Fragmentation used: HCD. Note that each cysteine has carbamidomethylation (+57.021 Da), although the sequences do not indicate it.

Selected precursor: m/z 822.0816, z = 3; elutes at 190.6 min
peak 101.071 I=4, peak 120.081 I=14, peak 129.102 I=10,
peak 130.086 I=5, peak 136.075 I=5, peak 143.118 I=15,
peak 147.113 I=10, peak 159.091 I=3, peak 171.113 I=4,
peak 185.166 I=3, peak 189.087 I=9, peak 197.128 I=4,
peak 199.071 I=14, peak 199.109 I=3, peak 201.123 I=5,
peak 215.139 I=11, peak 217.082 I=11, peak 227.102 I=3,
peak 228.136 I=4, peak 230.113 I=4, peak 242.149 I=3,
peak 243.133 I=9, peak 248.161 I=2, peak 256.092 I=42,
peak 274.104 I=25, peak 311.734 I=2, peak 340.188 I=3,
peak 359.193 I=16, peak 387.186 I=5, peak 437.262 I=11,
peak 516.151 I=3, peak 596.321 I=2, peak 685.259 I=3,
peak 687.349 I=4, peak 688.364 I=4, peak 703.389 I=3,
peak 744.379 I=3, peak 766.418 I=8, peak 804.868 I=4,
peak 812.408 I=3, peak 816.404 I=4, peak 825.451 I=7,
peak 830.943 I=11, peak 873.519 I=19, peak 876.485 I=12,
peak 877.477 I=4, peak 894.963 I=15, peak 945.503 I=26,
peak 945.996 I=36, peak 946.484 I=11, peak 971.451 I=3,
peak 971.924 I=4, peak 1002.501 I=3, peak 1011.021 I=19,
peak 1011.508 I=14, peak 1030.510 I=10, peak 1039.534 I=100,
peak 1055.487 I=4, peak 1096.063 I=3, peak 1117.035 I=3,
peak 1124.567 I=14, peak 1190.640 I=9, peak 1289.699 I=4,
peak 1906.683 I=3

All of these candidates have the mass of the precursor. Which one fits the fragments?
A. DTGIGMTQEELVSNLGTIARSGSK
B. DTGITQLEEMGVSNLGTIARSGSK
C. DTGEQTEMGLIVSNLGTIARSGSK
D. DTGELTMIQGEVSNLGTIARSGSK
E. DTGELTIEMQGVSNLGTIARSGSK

The answer is A. b and y ion matches: 15 for A, 10 for B, 8 for C, 8 for D and 8 for E.

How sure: 0.99
Ions assigned:
imm Q	101.07
y1-H2O	129.10
y1-NH3	130.09
int(GI-CO)	143.12
y1	147.11
int(GI)	171.11
a2	189.09
int(TI-H2O)	197.13
b2-H2O	199.07
int(TI)	215.14
b2	217.08
int(TQ)	230.11
int(EL)	243.13
b3-H2O	256.09
b3	274.10
a4	359.19
b4	387.19
y15²⁺	766.42
parent-NH3³⁺	816.40
y16²⁺	830.94
y9	876.49
y17²⁺	894.96
y18²⁺	945.50
y19-NH3²⁺	1002.50
y19²⁺	1011.02
y20-H2O²⁺	1030.51
y20²⁺	1039.53
y21²⁺	1096.06
y22²⁺	1124.57
y12	1190.64
y13	1289.70